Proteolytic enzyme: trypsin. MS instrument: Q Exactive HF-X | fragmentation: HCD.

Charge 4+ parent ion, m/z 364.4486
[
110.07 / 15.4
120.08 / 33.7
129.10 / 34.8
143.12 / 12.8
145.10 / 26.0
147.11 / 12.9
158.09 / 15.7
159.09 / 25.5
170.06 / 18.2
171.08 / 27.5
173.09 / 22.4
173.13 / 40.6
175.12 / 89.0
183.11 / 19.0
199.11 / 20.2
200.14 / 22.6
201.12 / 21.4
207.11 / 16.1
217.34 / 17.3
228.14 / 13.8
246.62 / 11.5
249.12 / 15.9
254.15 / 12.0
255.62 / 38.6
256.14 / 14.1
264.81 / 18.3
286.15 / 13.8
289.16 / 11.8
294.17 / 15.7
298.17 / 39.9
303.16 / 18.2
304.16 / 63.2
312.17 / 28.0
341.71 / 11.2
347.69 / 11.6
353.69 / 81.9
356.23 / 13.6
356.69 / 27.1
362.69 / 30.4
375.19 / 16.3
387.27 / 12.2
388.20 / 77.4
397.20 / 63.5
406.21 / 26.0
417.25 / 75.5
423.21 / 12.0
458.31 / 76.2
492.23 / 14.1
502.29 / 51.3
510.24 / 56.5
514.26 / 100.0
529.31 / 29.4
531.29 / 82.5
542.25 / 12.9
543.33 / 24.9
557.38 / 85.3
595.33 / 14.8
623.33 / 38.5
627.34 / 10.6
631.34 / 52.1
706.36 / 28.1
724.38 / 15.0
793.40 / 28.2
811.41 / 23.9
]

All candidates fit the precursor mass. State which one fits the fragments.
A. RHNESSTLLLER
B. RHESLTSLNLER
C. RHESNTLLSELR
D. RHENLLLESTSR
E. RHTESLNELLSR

Choice B (RHESLTSLNLER). Matching the b and y ions to the spectrum gives 4 for A, 14 for B, 6 for C, 3 for D and 4 for E.

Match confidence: 0.99
Peak assignments: 514.26 y4-NH3, 175.12 y1, 531.29 y4, 353.69 b6-H2O++, 417.25 y3, 397.20 b7-H2O++, 304.16 y2, 510.24 b4, 173.13 int SL-CO, 255.62 b4++, 623.33 b5, 362.69 b6++, 793.40 b7-H2O, 706.36 b6-H2O, 312.17 b5++, 406.21 b7++, 811.41 b7, 200.14 int LN-CO, 201.12 int SL, 183.11 int SL-H2O, 303.16 b5-H2O++, 294.17 b2, 158.09 y1-NH3, 110.07 imm(H), 724.38 b6, 595.33 a5, 492.23 b4-H2O, 286.15 y2-H2O, 228.14 int LN, 423.21 b3, 246.62 b4-H2O++, 627.34 y5-NH3